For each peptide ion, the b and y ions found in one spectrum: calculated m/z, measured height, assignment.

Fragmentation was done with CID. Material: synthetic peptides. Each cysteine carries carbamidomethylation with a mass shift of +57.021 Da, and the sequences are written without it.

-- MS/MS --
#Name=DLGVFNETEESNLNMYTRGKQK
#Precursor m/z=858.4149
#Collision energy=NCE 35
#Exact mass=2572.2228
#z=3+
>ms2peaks
275.171 (I=0.1) y2+
286.140 (I=5.2) b3+
359.222 (I=0.2) y6++
385.208 (I=3.9) b4+
403.266 (I=0.1) y3+
440.754 (I=0.4) y7++
460.288 (I=0.3) y4+
506.274 (I=0.6) y8++
532.277 (I=2.1) b5+
563.295 (I=0.7) y9++
616.389 (I=0.6) y5+
619.837 (I=0.3) y10++
646.320 (I=0.9) b6+
676.859 (I=0.8) y11++
717.437 (I=0.2) y6+
720.375 (I=2.8) y12++
775.362 (I=1.7) b7+
784.896 (I=5.4) y13++
849.417 (I=3.6) y14++
876.410 (I=0.3) b8+
880.500 (I=0.3) y7+
899.941 (I=13.5) y15++
964.463 (I=7.8) y16++
1005.452 (I=0.7) b9+
1021.484 (I=26.1) y17++
1085.989 (I=5.5) b19++
1095.018 (I=100.0) y18++
1125.583 (I=0.1) y9+
1134.495 (I=0.4) b10+
1144.552 (I=3.6) y19++
1150.037 (I=0.7) b20++
1173.063 (I=23.2) y20++
1214.066 (I=0.8) b21++
1221.527 (I=0.1) b11+
1238.667 (I=0.1) y10+
1335.570 (I=0.1) b12+
1439.742 (I=0.3) y12+
1448.654 (I=0.1) b13+
1693.737 (I=0.1) b15+
1697.828 (I=0.1) y14+

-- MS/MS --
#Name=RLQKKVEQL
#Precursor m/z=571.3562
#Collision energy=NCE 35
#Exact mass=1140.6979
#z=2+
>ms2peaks
260.160 (I=8.0) y2+
270.192 (I=2.9) b2+
327.724 (I=1.9) b5++
377.258 (I=4.4) b6++
389.203 (I=2.1) y3+
398.251 (I=9.9) b3+
441.780 (I=19.3) b7++
488.271 (I=18.4) y4+
493.306 (I=3.3) y8++
505.809 (I=100.0) b8++
526.346 (I=23.4) b4+
616.366 (I=13.0) y5+
654.441 (I=31.5) b5+
744.461 (I=4.0) y6+
753.509 (I=41.3) b6+
872.520 (I=1.0) y7+
882.552 (I=41.8) b7+
985.604 (I=2.2) y8+
1010.611 (I=0.5) b8+

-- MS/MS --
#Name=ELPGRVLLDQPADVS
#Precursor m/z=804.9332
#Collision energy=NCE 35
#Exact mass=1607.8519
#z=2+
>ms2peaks
243.134 (I=0.5) b2+
320.145 (I=1.1) y3+
340.187 (I=0.1) b3+
383.235 (I=9.5) b7++
391.182 (I=0.1) y4+
397.208 (I=0.1) b4+
488.235 (I=37.6) y5+
497.290 (I=0.1) b9++
553.309 (I=1.7) b5+
561.319 (I=1.1) b10++
609.846 (I=1.7) b11++
616.294 (I=17.6) y6+
635.344 (I=0.5) y12++
645.364 (I=6.3) b12++
652.378 (I=6.2) b6+
683.870 (I=100.0) y13++
702.878 (I=48.6) b13++
731.321 (I=13.2) y7+
740.412 (I=2.8) y14++
752.412 (I=91.5) b14++
765.462 (I=23.6) b7+
844.405 (I=14.1) y8+
878.546 (I=33.6) b8+
957.489 (I=5.1) y9+
993.573 (I=27.3) b9+
1056.557 (I=1.4) y10+
1121.631 (I=59.2) b10+
1212.658 (I=0.3) y11+
1218.684 (I=0.1) b11+
1269.680 (I=0.6) y12+
1289.721 (I=4.0) b12+
1366.733 (I=3.6) y13+
1404.748 (I=2.1) b13+

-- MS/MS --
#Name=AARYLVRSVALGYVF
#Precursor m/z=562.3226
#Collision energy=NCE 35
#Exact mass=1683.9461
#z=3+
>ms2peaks
166.086 (I=4.4) y1+
265.155 (I=4.0) y2+
288.169 (I=0.1) b5++
299.183 (I=0.1) b3+
337.703 (I=0.1) b6++
415.753 (I=0.4) b7++
428.218 (I=0.5) y3+
462.246 (I=0.1) b4+
485.239 (I=0.8) y4+
508.804 (I=1.2) b9++
544.322 (I=2.6) b10++
555.819 (I=0.1) y10++
575.330 (I=0.1) b5+
598.324 (I=0.6) y5+
600.864 (I=4.2) b11++
612.361 (I=0.1) y11++
629.375 (I=3.2) b12++
669.361 (I=0.2) y6+
674.398 (I=0.1) b6+
693.893 (I=0.1) y12++
710.907 (I=31.7) b13++
760.441 (I=100.0) b14++
768.429 (I=0.3) y7+
807.462 (I=0.1) y14++
830.500 (I=0.1) b7+
855.461 (I=0.1) y8+
917.532 (I=0.1) b8+
1110.631 (I=0.1) y10+

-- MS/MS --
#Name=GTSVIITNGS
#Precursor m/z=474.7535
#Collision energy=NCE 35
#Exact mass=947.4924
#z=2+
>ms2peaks
159.076 (I=9.0) b2+
163.071 (I=3.4) y2+
246.108 (I=0.8) b3+
277.114 (I=27.0) y3+
345.177 (I=32.5) b4+
378.162 (I=100.0) y4+
458.261 (I=60.0) b5+
491.246 (I=75.0) y5+
571.345 (I=58.3) b6+
604.330 (I=40.5) y6+
672.393 (I=13.4) b7+
703.398 (I=1.0) y7+
786.436 (I=10.5) b8+
843.457 (I=11.1) b9+

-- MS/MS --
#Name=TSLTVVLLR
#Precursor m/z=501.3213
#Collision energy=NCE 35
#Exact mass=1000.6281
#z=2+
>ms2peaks
175.119 (I=22.2) y1+
189.087 (I=22.6) b2+
288.203 (I=57.5) y2+
300.216 (I=2.4) y5++
302.171 (I=12.0) b3+
401.287 (I=47.2) y3+
403.219 (I=31.8) b4+
407.281 (I=34.3) y7++
450.797 (I=4.0) y8++
599.424 (I=67.1) y5+
601.356 (I=22.2) b6+
700.472 (I=100.0) y6+
714.440 (I=23.2) b7+
813.556 (I=89.4) y7+
827.524 (I=11.4) b8+
900.588 (I=4.3) y8+

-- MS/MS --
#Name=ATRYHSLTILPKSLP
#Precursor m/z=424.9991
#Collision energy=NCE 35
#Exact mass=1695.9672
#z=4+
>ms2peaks
165.100 (I=0.1) b3++
173.092 (I=0.4) b2+
210.443 (I=0.2) b5+++
229.155 (I=0.7) y2+
239.454 (I=0.3) b6+++
271.171 (I=16.9) y5++
277.149 (I=0.3) b7+++
315.161 (I=0.3) b5++
316.187 (I=0.3) y3+
327.713 (I=3.3) y6++
329.193 (I=1.0) b3+
348.526 (I=0.4) b9+++
358.677 (I=1.1) b6++
386.221 (I=14.6) b10+++
402.580 (I=1.5) y11+++
415.219 (I=0.5) b7++
418.572 (I=0.8) b11+++
444.282 (I=1.9) y4+
456.934 (I=2.9) y12+++
461.270 (I=2.0) b12+++
465.743 (I=6.0) b8++
490.281 (I=2.1) b13+++
491.321 (I=1.2) y9++
492.257 (I=0.5) b4+
522.285 (I=100.0) b9++
527.975 (I=75.8) b14+++
534.837 (I=0.8) y10++
541.334 (I=70.0) y5+
578.827 (I=34.0) b10++
603.366 (I=0.2) y11++
627.354 (I=1.5) b11++
629.315 (I=0.1) b5+
654.419 (I=0.7) y6+
684.898 (I=0.2) y12++
691.401 (I=2.0) b12++
716.347 (I=0.1) b6+
767.503 (I=0.1) y7+
791.459 (I=0.1) b14++
813.472 (I=0.1) y14++
829.432 (I=0.1) b7+
868.550 (I=0.1) y8+
930.479 (I=0.1) b8+
1043.563 (I=0.1) b9+
1156.647 (I=0.1) b10+

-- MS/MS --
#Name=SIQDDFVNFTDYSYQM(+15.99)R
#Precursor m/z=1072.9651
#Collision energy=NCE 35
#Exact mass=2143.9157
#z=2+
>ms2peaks
322.154 (I=2.7) y2+
329.182 (I=0.3) b3+
444.209 (I=3.0) b4+
450.213 (I=9.7) y3+
540.227 (I=1.2) y8++
559.236 (I=3.3) b5+
613.276 (I=27.1) y4+
613.761 (I=27.1) y9++
700.308 (I=45.8) y5+
706.304 (I=7.4) b6+
720.317 (I=3.2) y11++
805.373 (I=19.9) b7+
851.364 (I=0.8) y13++
863.372 (I=38.2) y6+
908.878 (I=6.3) y14++
919.416 (I=8.4) b8+
972.907 (I=30.5) y15++
978.399 (I=37.6) y7+
1029.449 (I=4.0) y16++
1066.484 (I=0.2) b9+
1079.446 (I=8.9) y8+
1167.532 (I=6.5) b10+
1226.515 (I=39.6) y9+
1282.559 (I=14.0) b11+
1340.558 (I=100.0) y10+
1439.626 (I=24.3) y11+
1445.622 (I=18.5) b12+
1532.654 (I=9.0) b13+
1586.694 (I=15.0) y12+
1695.717 (I=6.3) b14+
1701.721 (I=5.3) y13+
1816.748 (I=7.0) y14+
1823.776 (I=3.9) b15+
1970.811 (I=4.4) b16+

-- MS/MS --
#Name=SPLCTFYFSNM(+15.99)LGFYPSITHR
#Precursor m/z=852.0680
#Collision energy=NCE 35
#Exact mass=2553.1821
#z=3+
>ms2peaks
263.658 (I=0.3) y4++
298.176 (I=4.8) b3+
312.178 (I=1.1) y2+
355.701 (I=13.7) y6++
413.226 (I=14.2) y3+
437.233 (I=4.6) y7++
458.207 (I=7.5) b4+
510.767 (I=2.9) y8++
526.310 (I=4.2) y4+
539.277 (I=12.6) y9++
559.254 (I=7.4) b5+
595.819 (I=5.6) y10++
613.342 (I=8.2) y5+
669.337 (I=11.2) y11++
706.323 (I=12.3) b6+
710.394 (I=100.0) y6+
726.359 (I=17.6) y12++
769.875 (I=27.2) y13++
843.409 (I=42.2) y14++
869.386 (I=13.0) b7+
873.458 (I=38.0) y7+
924.941 (I=32.6) y15++
1016.455 (I=14.0) b8+
1020.526 (I=13.1) y8+
1077.548 (I=43.7) y9+
1103.487 (I=3.9) b9+
1190.542 (I=14.0) b20++
1190.632 (I=14.0) y10+
1217.530 (I=2.2) b10+
1337.667 (I=1.2) y11+
1364.565 (I=8.0) b11+
1451.710 (I=0.3) y12+
1477.649 (I=2.3) b12+
1534.671 (I=4.1) b13+
1538.742 (I=0.3) y13+
1681.739 (I=5.5) b14+
1685.810 (I=0.9) y14+
1844.802 (I=2.8) b15+
1848.874 (I=0.3) y15+